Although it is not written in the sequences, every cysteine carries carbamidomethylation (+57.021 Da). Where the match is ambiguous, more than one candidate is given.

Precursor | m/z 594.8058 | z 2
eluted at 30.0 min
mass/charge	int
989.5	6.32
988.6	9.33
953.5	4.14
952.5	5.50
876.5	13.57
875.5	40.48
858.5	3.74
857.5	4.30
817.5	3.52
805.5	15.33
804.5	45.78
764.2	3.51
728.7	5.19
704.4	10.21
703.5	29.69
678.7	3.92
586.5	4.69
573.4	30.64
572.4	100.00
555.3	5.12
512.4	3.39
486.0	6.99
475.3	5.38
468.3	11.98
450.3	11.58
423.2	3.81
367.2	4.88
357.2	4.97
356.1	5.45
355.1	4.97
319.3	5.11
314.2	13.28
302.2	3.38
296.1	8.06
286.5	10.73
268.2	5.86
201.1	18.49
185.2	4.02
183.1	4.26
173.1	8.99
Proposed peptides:
1. EALATMPGVSGR	secure
Mods: none; Calculated monoisotopic mass: 1187.5969 Da; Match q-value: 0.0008; Neutral mass: 1187.597 Da; Order not fixed by the main ion series: E1-A2, G8-V9, S10-R12
Ion assignments: 173.1 is a2 | 183.1 is b2-H2O | 201.1 is b2 | 296.1 is b3-H2O | 302.2 is y3-NH3 | 314.2 is b3 | 319.3 is y3 | 367.2 is b4-H2O | 468.3 is b5-H2O | 475.3 is y5 | 555.3 is y6-NH3 | 572.4 is y6 | 573.4 is y6 M+1 | 703.5 is y7 | 704.4 is y7 M+1 | 804.5 is y8 | 805.5 is y8 M+1 | 857.5 is y9-H2O | 875.5 is y9 | 876.5 is y9 M+1 | 988.6 is y10 | 989.5 is y10 M+1

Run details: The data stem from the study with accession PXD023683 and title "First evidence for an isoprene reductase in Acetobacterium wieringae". Experimental condition: organism: enrichment culture (Acetobacterium wieringae and Comamonas sp.); material: cells; medium: H2/bicarbonate minimal medium; treatment: isoprene; time: 10 days. The proteins were cleaved with trypsin. Instrument: Orbitrap Fusion Lumos (fragmentation by HCD). Fragment masses are of low resolution, good to about 0.5 m/z.